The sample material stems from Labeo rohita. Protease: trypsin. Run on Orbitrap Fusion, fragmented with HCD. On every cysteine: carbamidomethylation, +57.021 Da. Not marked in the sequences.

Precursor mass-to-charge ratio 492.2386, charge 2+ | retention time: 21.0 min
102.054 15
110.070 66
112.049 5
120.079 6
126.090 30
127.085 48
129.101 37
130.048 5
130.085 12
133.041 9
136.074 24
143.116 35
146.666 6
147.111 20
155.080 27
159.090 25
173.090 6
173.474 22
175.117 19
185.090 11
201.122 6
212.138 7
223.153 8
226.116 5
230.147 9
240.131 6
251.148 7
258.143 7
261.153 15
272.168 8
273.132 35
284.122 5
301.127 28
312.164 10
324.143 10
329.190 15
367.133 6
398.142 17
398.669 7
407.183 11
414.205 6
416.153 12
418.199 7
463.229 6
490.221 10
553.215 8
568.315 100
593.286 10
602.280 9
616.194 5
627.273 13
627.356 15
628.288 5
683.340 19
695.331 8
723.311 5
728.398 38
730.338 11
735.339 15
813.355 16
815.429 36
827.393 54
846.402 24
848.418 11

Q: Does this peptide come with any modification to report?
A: No modifications to list.

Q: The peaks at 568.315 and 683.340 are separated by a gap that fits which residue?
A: Between the peaks lies a gap of 115.025, matching aspartate (D), for which the residue mass is 115.027.

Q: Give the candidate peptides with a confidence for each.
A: HYDPAAPGR [near certain, 99%]

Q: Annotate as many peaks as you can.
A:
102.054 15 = unknown
110.070 66 = immonium H
112.049 5 = unknown
120.079 6 = unknown
126.090 30 = unknown
127.085 48 = unknown
129.101 37 = unknown
130.048 5 = unknown
130.085 12 = unknown
133.041 9 = unknown
136.074 24 = immonium Y
143.116 35 = unknown
146.666 6 = unknown
147.111 20 = unknown
155.080 27 = unknown
159.090 25 = unknown
173.090 6 = unknown
173.474 22 = unknown
175.117 19 = y1
185.090 11 = unknown
201.122 6 = unknown
212.138 7 = unknown
223.153 8 = unknown
226.116 5 = int(APG)
230.147 9 = unknown
240.131 6 = int(PAA)
251.148 7 = unknown
258.143 7 = unknown
261.153 15 = unknown
272.168 8 = unknown
273.132 35 = a2
284.122 5 = int(DPA)
301.127 28 = b2
312.164 10 = y3-17
324.143 10 = unknown
329.190 15 = y3
367.133 6 = unknown
398.142 17 = b3-18
398.669 7 = unknown
407.183 11 = unknown
414.205 6 = unknown
416.153 12 = b3
418.199 7 = unknown
463.229 6 = unknown
490.221 10 = unknown
553.215 8 = unknown
568.315 100 = y6
593.286 10 = unknown
602.280 9 = unknown
616.194 5 = unknown
627.273 13 = unknown
627.356 15 = unknown
628.288 5 = unknown
683.340 19 = y7
695.331 8 = unknown
723.311 5 = unknown
728.398 38 = unknown
730.338 11 = unknown
735.339 15 = unknown
813.355 16 = unknown
815.429 36 = unknown
827.393 54 = unknown
846.402 24 = y8
848.418 11 = unknown

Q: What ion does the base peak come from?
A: m/z 568.315 is y6: the last 6 residues (PAAPGR), charge 1+.